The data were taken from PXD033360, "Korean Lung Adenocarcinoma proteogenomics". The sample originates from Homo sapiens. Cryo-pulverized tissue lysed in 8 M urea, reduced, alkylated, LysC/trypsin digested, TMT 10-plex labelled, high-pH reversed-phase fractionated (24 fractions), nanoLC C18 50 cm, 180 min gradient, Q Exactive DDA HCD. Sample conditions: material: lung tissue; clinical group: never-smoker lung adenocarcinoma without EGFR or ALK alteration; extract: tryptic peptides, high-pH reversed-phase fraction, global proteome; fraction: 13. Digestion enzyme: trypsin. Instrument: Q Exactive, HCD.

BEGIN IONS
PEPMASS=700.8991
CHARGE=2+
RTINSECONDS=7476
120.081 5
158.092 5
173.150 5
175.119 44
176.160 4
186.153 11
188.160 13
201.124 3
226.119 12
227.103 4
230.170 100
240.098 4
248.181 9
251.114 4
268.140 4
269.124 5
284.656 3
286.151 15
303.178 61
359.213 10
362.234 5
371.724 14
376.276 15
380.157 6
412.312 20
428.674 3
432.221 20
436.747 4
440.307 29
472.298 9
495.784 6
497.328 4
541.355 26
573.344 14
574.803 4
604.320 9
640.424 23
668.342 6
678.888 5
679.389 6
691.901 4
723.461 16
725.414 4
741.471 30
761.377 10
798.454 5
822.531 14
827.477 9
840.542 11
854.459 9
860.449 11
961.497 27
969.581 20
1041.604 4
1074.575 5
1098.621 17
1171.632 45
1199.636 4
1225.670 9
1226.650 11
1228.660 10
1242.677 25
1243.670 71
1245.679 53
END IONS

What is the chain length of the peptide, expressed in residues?
Its length is 10 residues.

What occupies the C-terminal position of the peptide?
That is arginine (R).

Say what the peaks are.
175.119 = y1 +R, 303.178 = y2 +Q, 432.221 = y3 +E, 761.377 = y6 +TVE, 860.449 = y7 +V, 961.497 = y8 +T, 1074.575 = y9 +I, 440.307 = b2 +[+229.1629]-PI, 541.355 = b3 +T, 640.424 = b4 +V, 741.471 = b5 +T, 840.542 = b6 +V, 969.581 = b7 +E, 1098.621 = b8 +E, 158.092 = y1-17, 286.151 = y2-17, 723.461 = b5-18, 822.531 = b6-18, 412.312 = a2, 691.901 = precursor-18^2, 201.124 = internal TV, 230.170 = whole tag

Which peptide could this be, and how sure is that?
1. [+229.1629]-PITVTVEEQR (0.99)

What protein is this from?
Basement membrane-specific heparan sulfate proteoglycan core protein (HSPG2, P98160), residues 1770 to 1779.

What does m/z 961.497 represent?
m/z 961.497 corresponds to y8, i.e. the last 8 residues (TVTVEEQR), charge 1+.

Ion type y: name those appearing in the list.
y1, y2, y3, y6, y7, y8 and y9.